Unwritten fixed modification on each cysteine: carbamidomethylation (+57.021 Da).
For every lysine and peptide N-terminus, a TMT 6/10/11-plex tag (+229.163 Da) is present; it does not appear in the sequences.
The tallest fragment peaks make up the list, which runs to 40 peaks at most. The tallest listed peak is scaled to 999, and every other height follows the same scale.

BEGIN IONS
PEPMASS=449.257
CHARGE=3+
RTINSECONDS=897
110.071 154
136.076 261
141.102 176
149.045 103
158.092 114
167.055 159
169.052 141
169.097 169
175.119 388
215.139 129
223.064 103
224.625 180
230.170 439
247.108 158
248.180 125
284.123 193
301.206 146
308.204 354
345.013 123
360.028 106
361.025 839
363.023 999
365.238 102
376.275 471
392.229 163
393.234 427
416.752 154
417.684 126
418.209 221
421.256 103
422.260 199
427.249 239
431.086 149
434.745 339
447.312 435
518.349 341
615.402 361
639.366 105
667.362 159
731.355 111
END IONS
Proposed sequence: AM(+15.99)PGEPAAK
Confidence: 95%
PTMs: oxidation on M2 | Share of listed intensity explained: 33% | From protein: Probable periplasmic serine endoprotease DegP-like (DQK91_11640, A0A6P1ZI47) | Taxon: Oceanidesulfovibrio marinus | Observed mass: 1344.749 Da | Cleavage: one end was not made by the enzyme
Assignments: 376.28 y1, 230.17 tag ion, 447.31 y2, 615.40 y4, 308.20 y4++, 518.35 y3, 284.12 int. PGE, 392.23 y6-H2O++, 667.36 b5-CH4SO, 301.21 b1, 731.36 b5

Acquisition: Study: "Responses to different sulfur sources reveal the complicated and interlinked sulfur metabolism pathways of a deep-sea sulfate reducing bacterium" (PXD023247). The sample under study is from Oceanidesulfovibrio marinus. The sample: run type: fraction series; strain: CS1; material: cells. Proteins were subjected to digestion with trypsin. Peptides were fragmented with HCD and the spectra were recorded on Q Exactive Plus.